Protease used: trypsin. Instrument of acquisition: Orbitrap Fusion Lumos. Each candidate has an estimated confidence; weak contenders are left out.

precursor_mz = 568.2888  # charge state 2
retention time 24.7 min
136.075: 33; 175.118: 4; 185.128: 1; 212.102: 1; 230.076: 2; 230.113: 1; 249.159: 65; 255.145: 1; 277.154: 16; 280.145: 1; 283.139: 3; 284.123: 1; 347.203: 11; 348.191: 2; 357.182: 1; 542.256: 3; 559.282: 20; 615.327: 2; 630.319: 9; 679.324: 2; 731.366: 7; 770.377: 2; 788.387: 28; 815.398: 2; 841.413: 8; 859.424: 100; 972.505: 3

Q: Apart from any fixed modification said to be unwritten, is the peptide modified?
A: Nope.

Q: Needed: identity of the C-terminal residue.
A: Arginine, written R.

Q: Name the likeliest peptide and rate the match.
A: YIAGTAPDATR [almost certain, 99%]

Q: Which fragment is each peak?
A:
- imm Y, 136.075
- y(1), 175.118
- internal IA, 185.128
- internal AGT-H2O, 212.102
- internal AGT, 230.113
- a(2), 249.159
- b(2), 277.154
- y(5)++, 280.145
- internal APD, 284.123
- y(3), 347.203
- b(3), 348.191
- y(7)-H2O++, 357.182
- y(5)-NH3, 542.256
- y(5), 559.282
- y(6), 630.319
- y(7), 731.366
- y(8)-H2O, 770.377
- y(8), 788.387
- y(9)-H2O, 841.413
- y(9), 859.424
- y(10), 972.505